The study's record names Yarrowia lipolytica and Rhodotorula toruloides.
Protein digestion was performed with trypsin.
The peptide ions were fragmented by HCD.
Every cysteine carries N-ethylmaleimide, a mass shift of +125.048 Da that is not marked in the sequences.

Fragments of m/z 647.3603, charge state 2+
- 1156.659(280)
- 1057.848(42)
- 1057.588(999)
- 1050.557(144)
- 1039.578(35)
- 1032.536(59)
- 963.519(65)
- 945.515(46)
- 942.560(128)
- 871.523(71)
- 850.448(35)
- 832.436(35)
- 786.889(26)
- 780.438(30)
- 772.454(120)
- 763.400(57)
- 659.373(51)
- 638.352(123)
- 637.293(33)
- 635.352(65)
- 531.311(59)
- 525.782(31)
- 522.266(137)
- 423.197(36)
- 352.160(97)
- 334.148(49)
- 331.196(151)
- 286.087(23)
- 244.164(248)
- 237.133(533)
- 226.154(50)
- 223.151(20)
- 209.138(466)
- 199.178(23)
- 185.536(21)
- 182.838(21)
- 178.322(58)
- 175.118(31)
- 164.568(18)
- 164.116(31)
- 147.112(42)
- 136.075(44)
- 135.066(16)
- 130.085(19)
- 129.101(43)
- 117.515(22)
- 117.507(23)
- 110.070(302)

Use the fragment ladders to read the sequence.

The uncharged mass of the precursor at m/z 647.3603 (2+) is 1292.706 Da.

y series from the C-terminal end, starting value H2O + H+ (19.018):
y1 147.112: +128.094 = K
y2 244.164: +97.052 = P
y3 331.196: +87.032 = S
y5 531.311: +200.115 = a gap, perhaps L/I + S, or T + V
y6 659.373: +128.062 = Q
y7 772.454: +113.081 = L/I
y8 871.523: +99.069 = V
y9 942.560: +71.037 = A
y10 1057.588: +115.028 = D
y11 1156.659: +99.071 = V
Last y ion to MH+: 137.05 = H

The b series goes from the N-terminus, and its starting value is a proton (1.007):
b2 237.133: +236.126 = a gap, perhaps H + V
b3 352.160: +115.027 = D
b4 423.197: +71.037 = A
b5 522.266: +99.069 = V
b6 635.352: +113.086 = L/I
b7 763.400: +128.048 = Q
b8 850.448: +87.048 = S
b9 963.519: +113.071 = L/I
b10 1050.557: +87.038 = S
Last b -> MH+ - H2O (whole peptide): 225.15 = a gap, perhaps K + P

This spectrum was matched to HVDAVLQSLSPK, which has a computed mass of 1292.709 Da. The mass differences alone cannot distinguish L from I.

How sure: near certain
Assignments: 147.112 is y1, 244.164 is y2, 331.196 is y3, 531.311 is y5, 659.373 is y6, 772.454 is y7, 871.523 is y8, 942.560 is y9, 1057.588 is y10, 1156.659 is y11, 237.133 is b2, 352.160 is b3, 423.197 is b4, 522.266 is b5, 635.352 is b6, 763.400 is b7, 850.448 is b8, 963.519 is b9, 1050.557 is b10, 525.782 is b10^2, 129.101 is y1-18, 130.085 is y1-17, 226.154 is y2-18, 1039.578 is y10-18, 334.148 is b3-18, 832.436 is b8-18, 945.515 is b9-18, 1032.536 is b10-18, 209.138 is a2, 638.352 is precursor-18^2, 110.070 is H immonium